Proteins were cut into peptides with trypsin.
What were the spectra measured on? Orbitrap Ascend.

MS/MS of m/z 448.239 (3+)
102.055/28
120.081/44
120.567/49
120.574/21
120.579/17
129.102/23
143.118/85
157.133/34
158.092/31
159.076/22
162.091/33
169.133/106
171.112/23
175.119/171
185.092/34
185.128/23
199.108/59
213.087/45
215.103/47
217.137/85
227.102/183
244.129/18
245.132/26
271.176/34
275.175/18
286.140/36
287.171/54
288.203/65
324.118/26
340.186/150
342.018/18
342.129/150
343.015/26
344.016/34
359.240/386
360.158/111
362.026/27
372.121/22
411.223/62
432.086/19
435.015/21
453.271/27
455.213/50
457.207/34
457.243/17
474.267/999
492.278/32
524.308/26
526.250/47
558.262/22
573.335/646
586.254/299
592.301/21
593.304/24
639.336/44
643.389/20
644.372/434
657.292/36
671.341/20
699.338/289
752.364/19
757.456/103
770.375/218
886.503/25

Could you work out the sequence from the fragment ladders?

Taking the precursor at m/z 448.239 with its charge of 3+, we get a neutral mass of 1341.695 Da.

y series, read from the C-terminus, starting from water plus a proton (19.018):
y1 175.119: +156.101 = R
y2 288.203: +113.084 = L/I
y3 359.240: +71.037 = A
y4 474.267: +115.027 = D
y5 573.335: +99.068 = V
y6 644.372: +71.037 = A
y7 757.456: +113.084 = L/I
y8 886.503: +129.047 = E
Going from the last y ion to the whole peptide (MH+): 456.20 = a gap, not read here

b ladder (N-terminus first), start = proton (1.007):
b2 245.132: +244.125 = a gap that could be F + P, or L/I + M
b3 360.158: +115.026 = D
b4 457.207: +97.049 = P
b5 586.254: +129.047 = E
b6 699.338: +113.084 = L/I
b7 770.375: +71.037 = A

Partial sequence: <244.125>DPELAVDALR. L stands for leucine or isoleucine, which have the same mass.

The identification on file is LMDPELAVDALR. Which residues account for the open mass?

LM accounts for the 244.125 gap (calc. 244.125).
Calculated mass 1341.696 Da; observed 1341.695 Da.

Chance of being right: 0.99
Ion assignments: imm. E (102.055) | int AV-CO (143.118) | int LA-CO (157.133) | y(1)-NH3+ (158.092) | int AV (171.112) | y(1)+ (175.119) | int DP-CO (185.092) | int LA (185.128) | int PE-CO (199.108) | int DP (213.087) | int VD (215.103) | a(2)+ (217.137) | int PE (227.102) | b(2)+ (245.132) | y(2)-NH3+ (271.176) | int AVD (286.140) | y(5)++ (287.171) | y(2)+ (288.203) | int DPE-H2O (324.118) | int PEL (340.186) | int DPE (342.129) | y(3)+ (359.240) | b(3)+ (360.158) | int PELA (411.223) | int DPEL (455.213) | b(4)+ (457.207) | y(4)-NH3+ (457.243) | y(4)+ (474.267) | y(9)++ (492.278) | a(5)+ (558.262) | y(5)+ (573.335) | b(5)+ (586.254) | y(6)+ (644.372) | a(6)+ (671.341) | b(6)+ (699.338) | b(7)-H2O+ (752.364) | y(7)+ (757.456) | b(7)+ (770.375) | y(8)+ (886.503)